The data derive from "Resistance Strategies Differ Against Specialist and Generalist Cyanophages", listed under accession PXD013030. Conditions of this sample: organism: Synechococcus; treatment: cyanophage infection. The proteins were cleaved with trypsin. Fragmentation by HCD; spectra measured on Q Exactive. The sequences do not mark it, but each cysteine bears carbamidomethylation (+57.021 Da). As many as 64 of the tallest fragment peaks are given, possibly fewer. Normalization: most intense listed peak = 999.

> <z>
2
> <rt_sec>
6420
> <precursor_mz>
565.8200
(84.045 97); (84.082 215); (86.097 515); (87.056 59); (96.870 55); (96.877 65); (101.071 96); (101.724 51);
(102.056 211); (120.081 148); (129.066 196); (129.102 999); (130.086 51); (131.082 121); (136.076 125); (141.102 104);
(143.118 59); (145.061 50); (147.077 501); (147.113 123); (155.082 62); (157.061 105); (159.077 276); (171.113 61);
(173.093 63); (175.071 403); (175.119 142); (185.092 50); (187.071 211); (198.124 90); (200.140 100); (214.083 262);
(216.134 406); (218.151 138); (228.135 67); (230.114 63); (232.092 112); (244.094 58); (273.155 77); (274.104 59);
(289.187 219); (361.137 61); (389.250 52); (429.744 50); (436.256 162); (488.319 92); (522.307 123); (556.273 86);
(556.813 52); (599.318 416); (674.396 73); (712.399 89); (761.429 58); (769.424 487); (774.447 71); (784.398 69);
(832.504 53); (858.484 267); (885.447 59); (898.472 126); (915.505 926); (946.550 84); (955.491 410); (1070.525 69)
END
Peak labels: immonium K-NH3 at 84.082, immonium L/I at 86.097, y1 at 175.119, b2-H2O at 198.124, b2 at 216.134, b3 at 273.155, y3 at 389.250, y7 2+ at 429.744, y4 at 488.319, y9 2+ at 522.307, prec-H2O 2+ at 556.813, y5 at 674.396, y6 at 761.429, y7 at 858.484, y8-NH3 at 898.472, y8 at 915.505
Sequence: SKGPSWVTLR
Posterior probability: 99%
Mods: none
Molecular formula: C51H83N15O14
Theoretical neutral mass: 1129.6244 Da
Share of listed intensity explained: 30%
Bonds covered: 8 of 9
Order taken from the database: T8-L9
Looks chimeric with: SSGEGIYFAAK/2 at m/z 565.28, with y1 at 147.113, b2 at 175.071, y2 at 218.151, b3 at 232.092, y3 at 289.187, b4 at 361.137, y4 at 436.256, y5 at 599.318, y6 at 712.399, y7 at 769.424, y9 at 955.491